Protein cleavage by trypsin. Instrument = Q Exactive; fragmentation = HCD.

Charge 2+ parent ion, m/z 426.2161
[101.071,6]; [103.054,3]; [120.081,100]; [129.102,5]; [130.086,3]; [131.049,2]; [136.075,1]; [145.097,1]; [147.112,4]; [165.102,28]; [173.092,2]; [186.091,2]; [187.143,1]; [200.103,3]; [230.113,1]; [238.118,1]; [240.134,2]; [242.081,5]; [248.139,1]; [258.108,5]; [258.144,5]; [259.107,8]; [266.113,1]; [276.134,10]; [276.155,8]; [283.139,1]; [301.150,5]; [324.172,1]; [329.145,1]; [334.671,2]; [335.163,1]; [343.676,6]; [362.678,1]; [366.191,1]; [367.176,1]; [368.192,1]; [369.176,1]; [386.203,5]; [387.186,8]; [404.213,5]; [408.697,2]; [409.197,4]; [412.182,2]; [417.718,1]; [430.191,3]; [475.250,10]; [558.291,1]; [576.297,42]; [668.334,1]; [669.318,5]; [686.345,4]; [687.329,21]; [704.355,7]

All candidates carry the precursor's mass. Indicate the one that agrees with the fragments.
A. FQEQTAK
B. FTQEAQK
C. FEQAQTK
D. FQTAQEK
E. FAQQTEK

Answer: D

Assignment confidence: 99%
Peak labels:
y1: 147.112
y2: 276.155
y3: 404.213
y4: 475.250
y5: 576.297
y6: 704.355
b2: 276.134
y1-H2O: 129.102
y1-NH3: 130.086
y2-H2O: 258.144
y3-H2O: 386.203
y3-NH3: 387.186
y5-H2O: 558.291
y6-H2O: 686.345
y6-NH3: 687.329
y6-H2O++: 343.676
b2-NH3: 259.107
a2: 248.139
int. TA-CO: 145.097
int. TA: 173.092
int. AQ: 200.103
int. QT: 230.113
int. QE: 258.108
int. QTA-H2O: 283.139
int. QTA: 301.150
int. AQE: 329.145
int. TAQE: 430.191
imm Q: 101.071
imm F: 120.081